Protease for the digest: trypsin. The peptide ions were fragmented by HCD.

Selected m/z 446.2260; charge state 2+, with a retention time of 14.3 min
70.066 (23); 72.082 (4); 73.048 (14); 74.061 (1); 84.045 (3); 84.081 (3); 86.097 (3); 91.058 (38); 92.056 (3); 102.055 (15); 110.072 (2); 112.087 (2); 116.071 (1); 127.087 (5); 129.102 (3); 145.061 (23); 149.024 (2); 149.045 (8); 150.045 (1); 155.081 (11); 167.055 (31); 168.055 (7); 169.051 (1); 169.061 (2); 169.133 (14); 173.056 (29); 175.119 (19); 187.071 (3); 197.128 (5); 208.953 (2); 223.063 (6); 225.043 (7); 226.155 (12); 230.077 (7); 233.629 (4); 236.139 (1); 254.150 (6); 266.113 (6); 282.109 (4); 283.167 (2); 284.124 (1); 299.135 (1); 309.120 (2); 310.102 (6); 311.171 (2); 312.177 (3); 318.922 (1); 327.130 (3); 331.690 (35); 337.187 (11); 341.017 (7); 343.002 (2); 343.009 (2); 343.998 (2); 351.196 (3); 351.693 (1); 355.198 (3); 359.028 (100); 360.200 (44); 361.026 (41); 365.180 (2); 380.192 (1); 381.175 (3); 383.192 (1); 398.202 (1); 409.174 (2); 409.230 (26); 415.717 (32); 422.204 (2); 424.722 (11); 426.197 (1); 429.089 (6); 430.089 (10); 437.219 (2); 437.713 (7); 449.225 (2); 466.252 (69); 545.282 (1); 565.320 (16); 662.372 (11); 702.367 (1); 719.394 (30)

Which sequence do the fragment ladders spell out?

At charge 2+, a precursor m/z of 446.2260 gives a neutral mass of 890.437 Da.

Beginning at water plus a proton (19.018), read the y ions from the C-terminus:
y1 175.119: +156.101 = R
y2 312.177: +137.058 = H
y3 409.230: +97.053 = P
y4 466.252: +57.022 = G
y5 565.320: +99.068 = V
y6 662.372: +97.052 = P
y7 719.394: +57.022 = G
Remainder from the last y ion to MH+: 172.05 = a gap that may be D + G (this step gives no order)

b-ion series, N-terminus onward, starting at 1.007 (a proton):
b(n) 173.056: +172.049 = a gap that may be D + G (this step gives no order)
b(n) 230.077: +57.021 = G
b(n) 327.130: +97.053 = P
b(n) 426.197: +99.067 = V

So far the sequence reads (172.049 Da)GPVGPHR, with masses in place of the unread parts.

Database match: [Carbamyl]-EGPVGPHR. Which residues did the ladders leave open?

The gap of 172.049 is [Carbamyl]-E, calculated 172.048.
Whole peptide: calculated 890.436 Da, measured 890.437.

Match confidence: 99%
Fragment assignments: 70.07 Imm-P, 72.08 Imm-V, 84.05 Imm-E-H2O, 102.06 Imm-E, 110.07 Imm-H, 112.09 Imm-R-NH3, 127.09 internal GP-CO, 145.06 a1, 155.08 internal GP, 169.13 internal PV-CO, 173.06 b1, 175.12 y1, 197.13 internal PV, 230.08 b2, 233.63 y4++, 254.15 internal GPV, 283.17 y5++, 299.14 a3, 309.12 b3-H2O, 311.17 internal GPVG, 312.18 y2, 327.13 b3, 331.69 y6++, 360.20 y7++, 398.20 a4, 409.23 y3, 426.20 b4, 437.22 parent-H2O++, 437.71 parent-NH3++, 449.23 y4-NH3, 466.25 y4, 565.32 y5, 662.37 y6, 702.37 y7-NH3, 719.39 y7